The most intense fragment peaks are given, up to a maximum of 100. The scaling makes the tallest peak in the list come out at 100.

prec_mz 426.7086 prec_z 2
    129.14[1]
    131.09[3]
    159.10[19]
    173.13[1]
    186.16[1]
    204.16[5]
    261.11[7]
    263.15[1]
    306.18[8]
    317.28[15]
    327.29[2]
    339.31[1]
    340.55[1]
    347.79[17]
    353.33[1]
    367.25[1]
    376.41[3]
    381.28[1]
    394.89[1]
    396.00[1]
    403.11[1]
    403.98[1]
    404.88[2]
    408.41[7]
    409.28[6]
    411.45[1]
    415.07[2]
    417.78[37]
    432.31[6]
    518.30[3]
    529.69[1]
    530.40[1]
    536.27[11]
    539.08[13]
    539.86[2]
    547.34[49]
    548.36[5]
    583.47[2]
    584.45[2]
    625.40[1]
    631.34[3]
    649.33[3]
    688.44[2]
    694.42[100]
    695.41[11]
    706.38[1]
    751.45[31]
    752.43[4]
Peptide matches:
1) TGFDDLGK | 0.99
Modified residues: none | Chemical formula: C37H57N9O14 | Mass error: +0.2 ppm | Organism: Haloferax volcanii | Observed mass: 851.403 Da
Assignments: 131.09 a2, 159.10 b2, 204.16 y2, 306.18 b3, 317.28 y3, 347.79 y6++, 376.41 y7++, 417.78 precursor-H2O++, 432.31 y4, 518.30 b5-H2O, 536.27 b5, 547.34 y5, 548.36 y5 isotope, 631.34 b6-H2O, 649.33 b6, 694.42 y6, 695.41 y6 isotope, 751.45 y7, 752.43 y7 isotope

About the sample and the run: Species: Haloferax volcanii. Experimental condition: strain: H66; genotype: wild type; material: cells; extract: cytosolic fraction; medium: Hv-Ca medium with uracil; time: exponential phase (OD650 0.6-0.74). Digestion was done with trypsin. For these measurements the instrument was LTQ Orbitrap Velos and fragmentation was done by CID. Fragments were measured at unit resolution, so match them within 0.5 m/z.